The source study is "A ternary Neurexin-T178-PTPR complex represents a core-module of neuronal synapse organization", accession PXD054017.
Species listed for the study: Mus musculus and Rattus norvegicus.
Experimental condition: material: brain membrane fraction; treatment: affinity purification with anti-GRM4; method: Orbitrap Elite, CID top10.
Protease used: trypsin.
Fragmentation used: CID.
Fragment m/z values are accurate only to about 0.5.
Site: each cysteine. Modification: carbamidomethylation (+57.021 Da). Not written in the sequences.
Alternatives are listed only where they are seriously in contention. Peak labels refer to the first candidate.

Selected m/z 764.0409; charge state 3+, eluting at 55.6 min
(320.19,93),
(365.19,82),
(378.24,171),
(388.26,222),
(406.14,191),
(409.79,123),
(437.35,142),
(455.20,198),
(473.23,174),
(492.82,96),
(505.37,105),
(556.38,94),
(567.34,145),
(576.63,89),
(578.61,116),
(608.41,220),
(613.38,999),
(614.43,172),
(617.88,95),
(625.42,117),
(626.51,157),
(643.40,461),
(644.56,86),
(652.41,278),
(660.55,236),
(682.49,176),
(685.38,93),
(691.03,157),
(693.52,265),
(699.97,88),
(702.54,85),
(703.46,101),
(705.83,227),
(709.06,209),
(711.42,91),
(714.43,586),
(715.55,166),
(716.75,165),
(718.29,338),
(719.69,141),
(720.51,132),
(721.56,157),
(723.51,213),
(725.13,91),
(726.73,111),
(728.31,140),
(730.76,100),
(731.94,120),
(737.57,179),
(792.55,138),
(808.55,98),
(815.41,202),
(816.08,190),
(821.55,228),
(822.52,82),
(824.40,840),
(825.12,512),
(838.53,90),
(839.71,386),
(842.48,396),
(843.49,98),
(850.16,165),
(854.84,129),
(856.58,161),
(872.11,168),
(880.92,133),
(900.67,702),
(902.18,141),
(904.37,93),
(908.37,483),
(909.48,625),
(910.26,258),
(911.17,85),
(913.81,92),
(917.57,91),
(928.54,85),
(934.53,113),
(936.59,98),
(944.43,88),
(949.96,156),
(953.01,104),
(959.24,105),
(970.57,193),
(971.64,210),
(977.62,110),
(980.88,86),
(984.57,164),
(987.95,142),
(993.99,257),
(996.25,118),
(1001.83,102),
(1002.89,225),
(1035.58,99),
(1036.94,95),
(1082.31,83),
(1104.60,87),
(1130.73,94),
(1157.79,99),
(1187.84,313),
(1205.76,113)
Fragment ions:
b5: 473.23
y10++: 567.34
y6: 613.38
y6 13C: 614.43
b7-H2O: 625.42
b7: 643.40
b7 13C: 644.56
y11++: 660.55
y7: 714.43
y7 13C: 715.55
y12++: 718.29
b13++: 725.13
y14++: 824.40
b9-H2O: 838.53
b15++: 839.71
y8: 842.48
y8 13C: 843.49
b9: 856.58
y16-H2O++: 900.67
y16++: 909.48
y17++: 959.24
y9: 970.57
Possible peptides:
1) ASQSVGINVDWYQQTPGQSPK [very high, 99%]
Elemental formula: C100H152N28O34; Error: -0.7 ppm; Explained intensity: 38%